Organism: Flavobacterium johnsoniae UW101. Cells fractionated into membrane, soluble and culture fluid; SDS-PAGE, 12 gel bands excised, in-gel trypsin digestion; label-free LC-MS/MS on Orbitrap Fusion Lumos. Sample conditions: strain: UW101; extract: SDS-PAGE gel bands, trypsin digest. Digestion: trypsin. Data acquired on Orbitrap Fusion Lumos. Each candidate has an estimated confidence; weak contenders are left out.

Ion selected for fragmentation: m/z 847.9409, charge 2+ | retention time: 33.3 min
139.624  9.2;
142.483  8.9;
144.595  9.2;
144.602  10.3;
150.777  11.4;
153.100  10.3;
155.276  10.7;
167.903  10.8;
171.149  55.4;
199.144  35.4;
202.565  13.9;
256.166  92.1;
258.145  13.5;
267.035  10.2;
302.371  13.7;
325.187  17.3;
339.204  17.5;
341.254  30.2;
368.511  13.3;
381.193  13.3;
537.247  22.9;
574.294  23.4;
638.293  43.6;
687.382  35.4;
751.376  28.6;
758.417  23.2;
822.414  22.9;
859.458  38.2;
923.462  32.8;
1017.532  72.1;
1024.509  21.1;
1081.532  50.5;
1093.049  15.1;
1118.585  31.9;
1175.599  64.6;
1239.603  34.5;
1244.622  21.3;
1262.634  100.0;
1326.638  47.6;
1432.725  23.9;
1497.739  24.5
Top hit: VVGLSGTGTTALTTNM[Oxidation]R (0.99)
Mods: oxidation on M16; Chemical formula: C69H123N21O26S; Cleavages seen: 11 of 16; Protein's organism: Flavobacterium johnsoniae; Observed mass: 1693.867 Da
Fragment matches: 171.149 [a2] | 199.144 [b2] | 256.166 [b3] | 258.145 [internal-GLS] | 537.247 [y4] | 574.294 [y5-64] | 638.293 [y5] | 687.382 [y6-64] | 751.376 [y6] | 758.417 [y7-64] | 822.414 [y7] | 859.458 [y8-64] | 923.462 [y8] | 1017.532 [y10-64] | 1024.509 [y9] | 1081.532 [y10] | 1118.585 [y11-64] | 1175.599 [y12-64] | 1239.603 [y12] | 1262.634 [y13-64] | 1326.638 [y13]